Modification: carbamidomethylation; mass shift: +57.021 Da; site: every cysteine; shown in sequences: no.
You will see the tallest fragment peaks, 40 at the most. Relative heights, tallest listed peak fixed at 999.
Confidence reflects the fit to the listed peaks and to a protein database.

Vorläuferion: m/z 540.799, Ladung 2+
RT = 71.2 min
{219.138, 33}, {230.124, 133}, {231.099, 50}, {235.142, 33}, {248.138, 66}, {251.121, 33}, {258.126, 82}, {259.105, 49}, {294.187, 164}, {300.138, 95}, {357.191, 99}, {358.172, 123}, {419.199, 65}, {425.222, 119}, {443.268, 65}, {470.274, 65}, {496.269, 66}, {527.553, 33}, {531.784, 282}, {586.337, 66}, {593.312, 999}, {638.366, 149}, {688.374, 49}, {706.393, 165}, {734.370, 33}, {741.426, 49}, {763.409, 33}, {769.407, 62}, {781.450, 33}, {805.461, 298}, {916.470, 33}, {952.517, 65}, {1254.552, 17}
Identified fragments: 248.138 a2 | 258.126 b2-H2O | 259.105 b2-NH3 | 294.187 y2 | 300.138 int(PAM) | 357.191 b3-H2O | 358.172 b3-NH3 | 425.222 y3 | 470.274 b4-H2O | 496.269 y4 | 531.784 precursor-H2O++ | 593.312 y5 | 638.366 b6-H2O | 706.393 y6 | 769.407 b7-H2O | 805.461 y7 | 916.470 b8-H2O | 952.517 y8
Peptide candidates:
1. QFVIPAMFK (prob. 0.99)
Chemical formula: C53H81N11O11S; Monoisotopic mass: 1079.5838 Da; Cleavages seen: 7 of 8; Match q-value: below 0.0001; Observed mass: 1079.583 Da; Residues whose order the peaks leave open: F8-K9

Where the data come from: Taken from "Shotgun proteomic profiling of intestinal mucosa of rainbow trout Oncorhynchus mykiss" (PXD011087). Species sampled: Oncorhynchus mykiss. Sample conditions: material: posterior intestinal mucosa; treatment: Yersinia ruckeri biotype 1 (CSF007-82) bath exposure; time: 3 days post exposure; extract: FASP tryptic digest. The protease here was trypsin. Data acquired on TripleTOF 5600.